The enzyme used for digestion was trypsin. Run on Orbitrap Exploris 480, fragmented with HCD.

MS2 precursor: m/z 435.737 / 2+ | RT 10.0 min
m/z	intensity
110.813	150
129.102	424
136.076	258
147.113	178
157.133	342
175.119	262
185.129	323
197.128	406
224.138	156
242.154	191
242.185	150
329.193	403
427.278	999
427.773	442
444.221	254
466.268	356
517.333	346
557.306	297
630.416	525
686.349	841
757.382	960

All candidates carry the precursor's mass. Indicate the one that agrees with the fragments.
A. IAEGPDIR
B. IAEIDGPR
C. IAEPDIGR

B, IAEIDGPR. b and y ion matches: 5 for A, 7 for B and 5 for C.

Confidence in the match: very high, 99%
Peak annotations:
a2 157.13
y1 175.12
b2 185.13
y3 329.19
y4 444.22
y5 557.31
y6 686.35
y7 757.38